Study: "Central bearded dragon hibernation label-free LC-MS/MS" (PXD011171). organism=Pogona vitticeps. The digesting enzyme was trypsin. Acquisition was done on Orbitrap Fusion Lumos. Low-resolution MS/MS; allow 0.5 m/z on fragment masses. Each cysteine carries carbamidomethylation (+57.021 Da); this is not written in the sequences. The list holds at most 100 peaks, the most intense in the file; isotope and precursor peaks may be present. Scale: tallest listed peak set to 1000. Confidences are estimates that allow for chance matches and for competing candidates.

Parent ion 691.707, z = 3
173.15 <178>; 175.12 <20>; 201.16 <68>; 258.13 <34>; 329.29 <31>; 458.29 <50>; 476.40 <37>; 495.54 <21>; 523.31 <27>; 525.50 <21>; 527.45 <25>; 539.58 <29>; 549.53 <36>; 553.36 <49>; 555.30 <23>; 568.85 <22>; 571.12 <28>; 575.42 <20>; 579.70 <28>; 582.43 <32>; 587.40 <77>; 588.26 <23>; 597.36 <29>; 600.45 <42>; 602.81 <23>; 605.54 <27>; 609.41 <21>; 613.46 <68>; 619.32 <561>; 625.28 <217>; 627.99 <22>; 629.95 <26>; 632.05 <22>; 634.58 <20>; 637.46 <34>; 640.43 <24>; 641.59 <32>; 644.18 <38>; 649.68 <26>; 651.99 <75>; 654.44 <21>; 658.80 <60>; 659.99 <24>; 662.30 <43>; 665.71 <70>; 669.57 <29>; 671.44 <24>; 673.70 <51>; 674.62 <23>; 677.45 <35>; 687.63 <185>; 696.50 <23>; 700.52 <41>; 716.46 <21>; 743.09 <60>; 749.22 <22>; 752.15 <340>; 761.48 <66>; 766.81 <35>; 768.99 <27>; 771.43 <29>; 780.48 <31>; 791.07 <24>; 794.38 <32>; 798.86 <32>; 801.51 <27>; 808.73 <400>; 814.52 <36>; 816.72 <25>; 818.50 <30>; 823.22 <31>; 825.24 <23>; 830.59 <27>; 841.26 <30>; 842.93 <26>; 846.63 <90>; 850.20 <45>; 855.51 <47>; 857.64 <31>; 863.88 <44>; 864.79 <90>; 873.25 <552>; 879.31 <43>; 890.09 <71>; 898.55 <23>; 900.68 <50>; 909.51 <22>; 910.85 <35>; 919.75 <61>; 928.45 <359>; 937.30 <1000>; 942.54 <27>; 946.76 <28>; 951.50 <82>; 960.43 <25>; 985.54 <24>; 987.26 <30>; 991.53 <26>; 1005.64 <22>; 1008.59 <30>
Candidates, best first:
#1 TVQELEAEKQAAISPFRR 0.99
Theoretical neutral mass: 2072.1015 Da
Cleavages seen: 9 of 17
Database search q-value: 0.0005
From protein: proton-translocating NAD(P)(+) transhydrogenase (LOC110077267, A0A6J0TE31)
Order not shown by the fragments: T1-V2, E8-A11, A12-S14, P15-R17
Peaks accounted for: 175.12 is y1; 575.42 is y4; 846.63 is y7; 687.63 is y12++; 752.15 is y13++; 808.73 is y14++; 873.25 is y15++; 937.30 is y16++; 625.28 is y16+++; 201.16 is b2; 329.29 is b3; 458.29 is b4; 700.52 is b6; 771.43 is b7; 173.15 is a2